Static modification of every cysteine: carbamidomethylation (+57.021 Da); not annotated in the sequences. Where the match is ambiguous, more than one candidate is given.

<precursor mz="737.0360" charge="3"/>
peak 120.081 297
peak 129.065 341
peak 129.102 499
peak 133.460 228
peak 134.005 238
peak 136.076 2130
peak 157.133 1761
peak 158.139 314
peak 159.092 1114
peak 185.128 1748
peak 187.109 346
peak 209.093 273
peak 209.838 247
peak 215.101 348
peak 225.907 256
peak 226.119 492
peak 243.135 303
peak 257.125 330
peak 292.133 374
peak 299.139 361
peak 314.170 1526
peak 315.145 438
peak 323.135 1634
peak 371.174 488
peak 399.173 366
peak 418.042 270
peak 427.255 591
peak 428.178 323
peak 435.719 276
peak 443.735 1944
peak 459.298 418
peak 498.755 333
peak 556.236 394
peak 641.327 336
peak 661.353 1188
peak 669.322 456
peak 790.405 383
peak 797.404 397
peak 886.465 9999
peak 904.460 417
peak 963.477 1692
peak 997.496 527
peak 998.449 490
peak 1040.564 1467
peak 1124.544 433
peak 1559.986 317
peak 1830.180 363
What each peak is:
internal GA	129.065
y1-H2O	129.102
imm Y	136.076
a2	157.133
a2 13C	158.139
imm W	159.092
b2	185.128
internal QP	226.119
internal IE	243.135
internal GAQ	257.125
b3	314.170
internal WQ	315.145
b4	427.255
internal PQSD	428.178
y8++	443.735
y4	459.298
y9-H2O++	498.755
internal PQSDQ	556.236
y6	661.353
internal PQSDQL	669.322
y8	886.465
b7	904.460
y9-NH3	997.496
b9	1124.544
Top hit: AIELWQYYGAQPQSDQLAK
Confidence: very likely
Theoretical neutral mass: 2208.0851 Da
Matched intensity: 71%
Bonds covered: 8 of 18
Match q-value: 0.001
Protein match: TBC1 domain family member 7 (LOC113494770, A0A7E5VLF9)
Location: 280-298
Organism: Trichoplusia ni
Neutral mass: 2208.086 Da
Residues whose order the peaks leave open: A1-I2, W5-Y7, Y8-G9, A10-Q11, P12-Q13, S14-D15, Q16-K19

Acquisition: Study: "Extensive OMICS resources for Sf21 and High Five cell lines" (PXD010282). Species in the dataset: Spodoptera frugiperda and Trichoplusia ni. Enzyme used for proteolysis: trypsin. Fragments with a clear isotope pattern were recalculated as singly charged ions.